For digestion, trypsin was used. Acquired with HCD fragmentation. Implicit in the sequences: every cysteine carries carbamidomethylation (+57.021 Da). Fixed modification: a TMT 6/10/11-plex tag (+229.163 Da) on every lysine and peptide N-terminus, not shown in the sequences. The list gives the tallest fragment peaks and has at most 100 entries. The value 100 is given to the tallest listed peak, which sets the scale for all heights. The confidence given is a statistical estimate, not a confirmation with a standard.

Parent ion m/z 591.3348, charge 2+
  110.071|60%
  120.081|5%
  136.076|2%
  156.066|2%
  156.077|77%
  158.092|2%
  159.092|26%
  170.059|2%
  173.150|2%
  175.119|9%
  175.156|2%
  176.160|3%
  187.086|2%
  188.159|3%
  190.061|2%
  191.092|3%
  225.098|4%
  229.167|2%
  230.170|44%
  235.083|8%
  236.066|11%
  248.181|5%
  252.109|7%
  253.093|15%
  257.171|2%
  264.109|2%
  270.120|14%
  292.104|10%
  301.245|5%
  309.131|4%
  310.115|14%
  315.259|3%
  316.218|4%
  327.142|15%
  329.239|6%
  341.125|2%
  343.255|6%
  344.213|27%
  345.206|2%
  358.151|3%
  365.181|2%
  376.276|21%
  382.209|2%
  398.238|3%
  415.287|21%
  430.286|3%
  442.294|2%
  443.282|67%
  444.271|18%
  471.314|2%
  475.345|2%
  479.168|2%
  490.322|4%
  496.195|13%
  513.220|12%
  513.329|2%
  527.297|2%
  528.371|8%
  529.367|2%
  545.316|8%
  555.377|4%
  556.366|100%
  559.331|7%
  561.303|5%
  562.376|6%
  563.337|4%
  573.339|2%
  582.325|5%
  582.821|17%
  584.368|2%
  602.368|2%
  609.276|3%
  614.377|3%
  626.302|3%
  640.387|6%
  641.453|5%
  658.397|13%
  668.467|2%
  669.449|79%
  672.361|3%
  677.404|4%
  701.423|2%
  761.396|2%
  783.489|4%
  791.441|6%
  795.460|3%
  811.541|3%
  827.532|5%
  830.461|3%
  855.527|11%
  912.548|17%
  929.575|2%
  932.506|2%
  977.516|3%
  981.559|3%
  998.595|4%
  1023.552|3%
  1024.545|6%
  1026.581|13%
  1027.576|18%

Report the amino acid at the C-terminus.
Histidine [H].

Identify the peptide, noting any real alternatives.
NVIIWGNH (very strong, 99%)

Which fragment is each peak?
110.07 H immonium | 156.08 y1 | 159.09 W immonium | 230.17 cleaved tag | 252.11 y2-H2O | 253.09 y2-NH3 | 270.12 y2 | 309.13 y3-H2O | 310.12 y3-NH3 | 316.22 a1 | 327.14 y3 | 344.21 b1 | 358.15 internal-WGN | 415.29 a2 | 443.28 b2 | 496.20 y4-NH3 | 513.22 y4 | 528.37 a3 | 556.37 b3 | 582.33 precursor-H2O^2 | 582.82 precursor-NH3^2 | 609.28 y5-NH3 | 626.30 y5 | 641.45 a4 | 669.45 b4 | 827.53 a5 | 855.53 b5 | 912.55 b6

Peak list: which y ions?
y1, y2, y3, y4 and y5.

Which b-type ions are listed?
b1, b2, b3, b4, b5 and b6.

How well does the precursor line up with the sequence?
m/z calculated: 591.3351. Resulting error: -0.5 ppm.

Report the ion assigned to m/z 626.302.
m/z 626.302 represents y5, namely the last 5 residues (IWGNH), charge 1+.